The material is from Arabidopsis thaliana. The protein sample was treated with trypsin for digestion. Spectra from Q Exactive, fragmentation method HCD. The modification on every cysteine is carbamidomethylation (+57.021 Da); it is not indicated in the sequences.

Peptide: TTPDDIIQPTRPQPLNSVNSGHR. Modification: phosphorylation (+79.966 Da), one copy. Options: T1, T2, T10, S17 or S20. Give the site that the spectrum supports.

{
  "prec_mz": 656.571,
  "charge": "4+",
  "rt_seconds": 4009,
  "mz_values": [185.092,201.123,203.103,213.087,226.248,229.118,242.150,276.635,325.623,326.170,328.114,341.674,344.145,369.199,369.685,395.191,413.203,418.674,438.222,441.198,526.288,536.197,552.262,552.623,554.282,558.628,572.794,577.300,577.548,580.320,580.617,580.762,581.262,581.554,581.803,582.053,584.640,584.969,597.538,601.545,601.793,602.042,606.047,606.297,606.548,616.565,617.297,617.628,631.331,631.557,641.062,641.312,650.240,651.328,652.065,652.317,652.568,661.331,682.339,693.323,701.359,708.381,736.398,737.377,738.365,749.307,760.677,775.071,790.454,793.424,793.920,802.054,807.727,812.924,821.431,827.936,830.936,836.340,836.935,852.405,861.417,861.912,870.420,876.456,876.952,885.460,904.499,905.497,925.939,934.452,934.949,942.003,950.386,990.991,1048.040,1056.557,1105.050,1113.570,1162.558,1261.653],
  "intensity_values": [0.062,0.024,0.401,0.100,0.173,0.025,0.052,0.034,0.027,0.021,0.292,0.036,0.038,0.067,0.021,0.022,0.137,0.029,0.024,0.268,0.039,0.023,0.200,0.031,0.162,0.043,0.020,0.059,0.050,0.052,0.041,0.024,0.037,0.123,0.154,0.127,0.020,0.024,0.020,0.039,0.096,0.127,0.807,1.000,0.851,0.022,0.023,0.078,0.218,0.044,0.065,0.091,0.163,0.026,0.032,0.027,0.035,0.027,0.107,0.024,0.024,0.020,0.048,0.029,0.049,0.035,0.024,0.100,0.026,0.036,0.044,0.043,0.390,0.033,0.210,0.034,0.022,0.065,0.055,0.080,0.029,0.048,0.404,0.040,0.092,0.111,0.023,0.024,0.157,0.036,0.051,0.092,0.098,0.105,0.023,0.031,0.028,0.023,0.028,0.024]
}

The modification is on S20: TTPDDIIQPTRPQPLNSVNS[+79.9663]GHR. Compatible with y5++ at 325.623, y5 at 650.240 and y6 at 749.307: S20. Not compatible: S17. A fit to y5 at 650.240, y7 at 836.340 and y8 at 950.386 is obtained with S20 and not with T10. The signal assigned to b2 at 203.103, y5 at 650.240 and y21+++ at 807.727 is compatible with S20 and not with T2.

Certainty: confident
Matched peaks:
185.092  b2-H2O
203.103  b2
276.635  y5-H3PO4++
325.623  y5++
326.170  y6-H3PO4++
328.114  internal PDD
344.145  internal DDI
369.199  y3
369.685  y7-H3PO4++
418.674  y7++
438.222  y4-H3PO4
441.198  internal PDDI
536.197  y4
552.262  y5-H3PO4
554.282  internal PDDII
580.320  internal PTRPQ
580.617  y15+++
580.762  y10++
606.047  y21++++
606.297  y21++++ M+1
606.548  y21++++ M+2
650.240  y5
651.328  y6-H3PO4
652.065  p-H2O++++
652.317  p-NH3++++
652.568  p-NH3++++ M+1
682.339  internal PDDIIQ
693.323  y12++
738.365  b7-H2O
749.307  y6
807.727  y21+++
821.431  y15-H3PO4++
836.340  y7
852.405  y8-H3PO4
861.417  y15-H2O++
861.912  y15-NH3++
870.420  y15++
885.460  b16-H2O++
925.939  y16-NH3++
934.452  y16++
934.949  y16++ M+1
942.003  y17-H3PO4++
950.386  y8
990.991  y17++
1105.050  y19++
1113.570  y20-H3PO4++
1162.558  y20++